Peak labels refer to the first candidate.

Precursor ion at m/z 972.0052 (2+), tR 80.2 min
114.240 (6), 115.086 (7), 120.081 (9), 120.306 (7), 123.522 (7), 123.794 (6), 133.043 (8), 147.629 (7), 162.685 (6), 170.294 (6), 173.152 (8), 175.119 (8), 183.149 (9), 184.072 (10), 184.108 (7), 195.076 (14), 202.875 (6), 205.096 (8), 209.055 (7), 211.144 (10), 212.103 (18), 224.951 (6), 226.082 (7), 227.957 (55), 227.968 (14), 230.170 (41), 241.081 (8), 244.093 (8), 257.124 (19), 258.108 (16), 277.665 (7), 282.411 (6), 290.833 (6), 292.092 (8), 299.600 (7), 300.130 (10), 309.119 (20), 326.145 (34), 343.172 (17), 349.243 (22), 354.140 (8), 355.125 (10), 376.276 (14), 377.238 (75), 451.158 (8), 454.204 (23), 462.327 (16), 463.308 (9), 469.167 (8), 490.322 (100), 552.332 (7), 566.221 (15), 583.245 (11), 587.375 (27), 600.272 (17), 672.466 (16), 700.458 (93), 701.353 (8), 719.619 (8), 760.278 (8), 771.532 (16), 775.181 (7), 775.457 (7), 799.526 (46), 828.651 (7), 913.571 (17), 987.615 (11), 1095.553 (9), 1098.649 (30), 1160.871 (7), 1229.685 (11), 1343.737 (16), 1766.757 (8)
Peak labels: 120.081 is Imm-F | 183.149 is internal-LP-CO | 184.108 is internal-NP-CO | 211.144 is internal-LP | 212.103 is internal-NP | 230.170 is intact tag | 257.124 is y2-H2O | 258.108 is y2-NH3 | 300.130 is internal-NGQ | 326.145 is internal-NPN | 349.243 is a1 | 377.238 is b1 | 454.204 is internal-PNNQ | 462.327 is a2 | 490.322 is b2 | 583.245 is y5-NH3 | 587.375 is b3 | 600.272 is y5 | 672.466 is a4 | 700.458 is b4 | 771.532 is a5 | 799.526 is b5 | 913.571 is b6 | 1098.649 is b8 | 1229.685 is b9 | 1343.737 is b10
Interpretation: (tmt)-FLPIVNGQMNPNNQQ (0.99)
Modifications: a TMT 6/10/11-plex tag on the N-terminus
Precursor error: +1.3 ppm
Share of listed intensity explained: 61%
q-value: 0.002
Source protein: Casein kinase II subunit alpha (CkIIalpha, P08181)

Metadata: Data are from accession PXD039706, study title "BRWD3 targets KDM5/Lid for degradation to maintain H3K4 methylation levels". The sample was taken from Drosophila melanogaster. Experimental condition: material: embryos; time: 18-24 h after egg laying; extract: anti-HA immunoprecipitation; mixed conditions: BRWD3-HA IP and Oregon-R control IP, 3 replicates each. Digest: trypsin. Instrument used: Orbitrap Fusion. Fragmentation used: HCD.